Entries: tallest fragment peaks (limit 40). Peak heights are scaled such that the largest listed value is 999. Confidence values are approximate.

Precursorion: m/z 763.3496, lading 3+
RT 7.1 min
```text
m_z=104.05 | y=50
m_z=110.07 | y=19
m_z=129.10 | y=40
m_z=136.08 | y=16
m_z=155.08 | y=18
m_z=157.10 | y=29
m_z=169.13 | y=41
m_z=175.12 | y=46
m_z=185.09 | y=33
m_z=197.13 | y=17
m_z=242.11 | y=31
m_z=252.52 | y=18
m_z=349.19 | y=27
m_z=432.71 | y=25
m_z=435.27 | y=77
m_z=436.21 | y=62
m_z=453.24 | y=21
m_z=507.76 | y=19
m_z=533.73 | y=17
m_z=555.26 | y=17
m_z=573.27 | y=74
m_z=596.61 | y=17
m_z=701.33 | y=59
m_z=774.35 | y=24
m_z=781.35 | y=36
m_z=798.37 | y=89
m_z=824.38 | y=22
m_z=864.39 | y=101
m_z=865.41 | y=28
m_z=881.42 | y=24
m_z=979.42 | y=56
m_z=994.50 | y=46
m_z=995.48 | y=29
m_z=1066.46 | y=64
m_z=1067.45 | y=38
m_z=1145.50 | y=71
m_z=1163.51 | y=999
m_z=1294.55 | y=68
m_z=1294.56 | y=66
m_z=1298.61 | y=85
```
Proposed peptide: LGPSGANSGGPVMPSDYQHSSSR 50% / IGPSGANSGGPVMPSDYQHSSSR 50%
I/L variants: identical fragment masses.
Precursor neutral mass: 2287.027 Da
Annotated peaks for the leading candidate:
```text
m_z=104.05 | y=50 | ion=imm. M
m_z=110.07 | y=19 | ion=imm. H
m_z=129.10 | y=40 | ion=?
m_z=136.08 | y=16 | ion=imm. Y
m_z=155.08 | y=18 | ion=int. GP
m_z=157.10 | y=29 | ion=int. PS-CO
m_z=169.13 | y=41 | ion=int. PV-CO
m_z=175.12 | y=46 | ion=y1
m_z=185.09 | y=33 | ion=int. PS
m_z=197.13 | y=17 | ion=int. PV
m_z=242.11 | y=31 | ion=int. GPS
m_z=252.52 | y=18 | ion=?
m_z=349.19 | y=27 | ion=y3
m_z=432.71 | y=25 | ion=y7++
m_z=435.27 | y=77 | ion=?
m_z=436.21 | y=62 | ion=y4
m_z=453.24 | y=21 | ion=?
m_z=507.76 | y=19 | ion=?
m_z=533.73 | y=17 | ion=y9++
m_z=555.26 | y=17 | ion=y5-H2O
m_z=573.27 | y=74 | ion=y5
m_z=596.61 | y=17 | ion=?
m_z=701.33 | y=59 | ion=y6
m_z=774.35 | y=24 | ion=y14++
m_z=781.35 | y=36 | ion=b10-NH3
m_z=798.37 | y=89 | ion=b10
m_z=824.38 | y=22 | ion=?
m_z=864.39 | y=101 | ion=y7
m_z=865.41 | y=28 | ion=?
m_z=881.42 | y=24 | ion=?
m_z=979.42 | y=56 | ion=y8
m_z=994.50 | y=46 | ion=b12
m_z=995.48 | y=29 | ion=?
m_z=1066.46 | y=64 | ion=y9
m_z=1067.45 | y=38 | ion=?
m_z=1145.50 | y=71 | ion=y10-H2O
m_z=1163.51 | y=999 | ion=y10
m_z=1294.55 | y=68 | ion=y11
m_z=1294.56 | y=66 | ion=?
m_z=1298.61 | y=85 | ion=?
```

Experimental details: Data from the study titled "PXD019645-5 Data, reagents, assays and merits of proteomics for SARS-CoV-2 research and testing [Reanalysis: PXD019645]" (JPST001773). Proteins were subjected to digestion with trypsin. Measured on Orbitrap Fusion Lumos.